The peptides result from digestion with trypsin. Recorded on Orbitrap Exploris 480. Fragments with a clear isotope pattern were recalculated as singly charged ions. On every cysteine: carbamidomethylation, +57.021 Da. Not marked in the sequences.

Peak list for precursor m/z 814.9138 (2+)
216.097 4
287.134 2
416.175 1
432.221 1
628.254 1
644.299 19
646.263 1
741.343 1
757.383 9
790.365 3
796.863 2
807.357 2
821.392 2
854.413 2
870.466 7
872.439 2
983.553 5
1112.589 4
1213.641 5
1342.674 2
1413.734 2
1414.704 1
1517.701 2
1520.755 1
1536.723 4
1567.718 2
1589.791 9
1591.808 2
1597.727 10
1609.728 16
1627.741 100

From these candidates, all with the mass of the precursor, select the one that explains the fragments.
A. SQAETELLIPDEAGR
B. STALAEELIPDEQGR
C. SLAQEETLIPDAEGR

The answer is A, SQAETELLIPDEAGR.

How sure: high
Fragment ions:
644.299  y6
757.383  y7
870.466  y8
1213.641  y11
983.553  y9
216.097  b2
1112.589  y10
1342.674  y12
854.413  b8-18
287.134  b3
872.439  b8
1413.734  y13
628.254  b6-18
741.343  b7-18
646.263  b6
432.221  y4
416.175  b4